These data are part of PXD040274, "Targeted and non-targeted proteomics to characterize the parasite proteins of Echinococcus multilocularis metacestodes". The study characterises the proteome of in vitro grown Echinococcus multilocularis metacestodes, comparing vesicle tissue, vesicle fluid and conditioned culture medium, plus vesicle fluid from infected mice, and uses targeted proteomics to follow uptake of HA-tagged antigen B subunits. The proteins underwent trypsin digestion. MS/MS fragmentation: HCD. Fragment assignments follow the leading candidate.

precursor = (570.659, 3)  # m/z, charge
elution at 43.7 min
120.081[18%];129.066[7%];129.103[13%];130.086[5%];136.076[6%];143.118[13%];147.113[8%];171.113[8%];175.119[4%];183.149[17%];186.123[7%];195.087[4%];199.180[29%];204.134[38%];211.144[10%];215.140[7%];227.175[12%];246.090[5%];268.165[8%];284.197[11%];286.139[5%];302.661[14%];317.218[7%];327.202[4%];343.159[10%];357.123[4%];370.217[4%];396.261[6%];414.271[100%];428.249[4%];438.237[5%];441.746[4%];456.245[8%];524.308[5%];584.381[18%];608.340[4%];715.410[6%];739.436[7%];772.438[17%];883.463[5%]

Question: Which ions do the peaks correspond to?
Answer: 147.113 (y1 +K); 204.134 (y2 +G); 317.218 (y3 +I); 414.271 (y4 +P); 584.381 (y6 +GI); 715.410 (y7 +M); 772.438 (y8 +G); 227.175 (b2 +IL); 284.197 (b3 +G); 739.436 (b8); 129.103 (y1-H2O); 130.086 (y1-NH3); 186.123 (y2-H2O); 396.261 (y4-H2O); 883.463 (y9-NH3); 199.180 (a2); 129.066 (int GA); 143.118 (int LG-CO); 171.113 (int LG); 183.149 (int IP-CO); 211.144 (int IP); 246.090 (int GMG); 268.165 (int GIP); 286.139 (int LGD); 343.159 (int GLGD)

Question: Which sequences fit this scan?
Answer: ILGLGDLGAQGMGIPIGK
ID confidence: almost certain

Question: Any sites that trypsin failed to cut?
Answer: Missed cleavages: none.

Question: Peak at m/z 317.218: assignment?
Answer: The peak at m/z 317.218 comes from y3, that is, the last 3 residues (IGK), charge 1+.